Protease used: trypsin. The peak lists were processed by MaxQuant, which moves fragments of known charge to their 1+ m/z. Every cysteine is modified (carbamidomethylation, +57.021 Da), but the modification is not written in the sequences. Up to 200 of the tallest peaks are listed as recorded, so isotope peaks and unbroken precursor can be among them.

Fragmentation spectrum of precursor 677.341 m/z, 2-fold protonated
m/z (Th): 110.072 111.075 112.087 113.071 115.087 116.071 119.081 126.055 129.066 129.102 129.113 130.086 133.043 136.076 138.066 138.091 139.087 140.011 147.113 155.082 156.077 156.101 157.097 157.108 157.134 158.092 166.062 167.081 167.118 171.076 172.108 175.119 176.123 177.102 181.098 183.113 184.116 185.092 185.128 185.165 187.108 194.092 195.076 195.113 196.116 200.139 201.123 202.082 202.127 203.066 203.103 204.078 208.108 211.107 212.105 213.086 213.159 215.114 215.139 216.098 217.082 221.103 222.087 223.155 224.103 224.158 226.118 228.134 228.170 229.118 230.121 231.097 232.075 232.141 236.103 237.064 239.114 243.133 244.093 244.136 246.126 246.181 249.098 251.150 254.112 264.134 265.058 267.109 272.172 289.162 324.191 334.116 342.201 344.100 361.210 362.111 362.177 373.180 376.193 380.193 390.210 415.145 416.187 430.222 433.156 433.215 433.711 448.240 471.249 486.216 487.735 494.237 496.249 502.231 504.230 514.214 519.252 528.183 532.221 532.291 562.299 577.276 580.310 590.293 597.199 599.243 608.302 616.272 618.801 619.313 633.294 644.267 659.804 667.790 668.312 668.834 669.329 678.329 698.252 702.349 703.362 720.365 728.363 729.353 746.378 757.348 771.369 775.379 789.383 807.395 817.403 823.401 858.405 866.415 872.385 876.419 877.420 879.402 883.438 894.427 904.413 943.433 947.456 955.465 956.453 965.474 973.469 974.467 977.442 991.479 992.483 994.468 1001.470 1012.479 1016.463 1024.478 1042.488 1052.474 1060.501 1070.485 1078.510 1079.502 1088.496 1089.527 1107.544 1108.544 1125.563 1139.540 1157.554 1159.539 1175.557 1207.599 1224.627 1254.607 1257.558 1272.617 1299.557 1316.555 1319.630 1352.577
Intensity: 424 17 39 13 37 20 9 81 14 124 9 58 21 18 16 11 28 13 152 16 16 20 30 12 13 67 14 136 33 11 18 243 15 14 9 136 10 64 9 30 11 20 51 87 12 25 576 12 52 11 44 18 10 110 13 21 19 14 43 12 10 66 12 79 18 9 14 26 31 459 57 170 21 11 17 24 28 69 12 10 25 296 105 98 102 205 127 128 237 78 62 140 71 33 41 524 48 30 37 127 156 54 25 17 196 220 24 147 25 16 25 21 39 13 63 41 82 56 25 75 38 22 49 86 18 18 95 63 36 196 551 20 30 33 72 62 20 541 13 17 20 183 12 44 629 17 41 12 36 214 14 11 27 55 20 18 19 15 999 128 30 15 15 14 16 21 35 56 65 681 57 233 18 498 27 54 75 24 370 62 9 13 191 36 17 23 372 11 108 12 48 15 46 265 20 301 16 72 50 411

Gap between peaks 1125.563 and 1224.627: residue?
Observed difference: 99.064. Matching residue: valine (V). Residue mass: 99.068.

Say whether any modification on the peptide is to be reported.
No modifications to list.

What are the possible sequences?
EVIEHLNETNR (99%)

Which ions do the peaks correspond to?
883.438 = y(7), 746.378 = y(6), 201.123 = a(2), 633.294 = y(5), 1012.479 = y(8), 229.118 = b(2), 110.072 = Imm-H, 1125.563 = y(9), 175.119 = y(1), 994.468 = y(8)-H2O, 433.215 = y(7)-H2O++, 231.097 = internal-ET, 390.210 = y(3), 267.109 = internal-EH, 380.193 = internal-IEH, 211.107 = b(2)-H2O, 249.098 = internal-EH-H2O, 251.150 = internal-HL, 608.302 = b(5), 519.252 = y(4), 223.155 = internal-HL-CO, 289.162 = y(2), 342.201 = b(3), 243.133 = internal-IE, 158.092 = y(1)-NH3, 616.272 = y(5)-NH3, 324.191 = b(3)-H2O, 230.121 = b(2) M+1, 866.415 = y(7)-NH3, 202.127 = a(2) M+1, 580.310 = a(5), 1224.627 = y(10), 203.103 = internal-ET-CO, 729.353 = y(6)-NH3, 215.139 = internal-IE-CO, 112.087 = Imm-R-NH3, 185.165 = internal-VI-CO, 373.180 = y(3)-NH3, 239.114 = internal-EH-CO, 228.134 = internal-LN, 471.249 = b(4), 200.139 = internal-LN-CO, 433.711 = y(7)-NH3++, 1108.544 = y(9)-NH3, 213.086 = internal-ET-H2O, 494.237 = internal-EHLN, 213.159 = internal-VI, 1107.544 = y(9)-H2O, 111.075 = Imm-H M+1, 1207.599 = y(10)-NH3, 176.123 = y(1) M+1, 157.108 = y(1)-H2O, 216.098 = internal-TN, 728.363 = y(6)-H2O, 244.093 = internal-NE, 244.136 = internal-IE M+1, 129.113 = Imm-R, 224.158 = internal-HL-CO M+1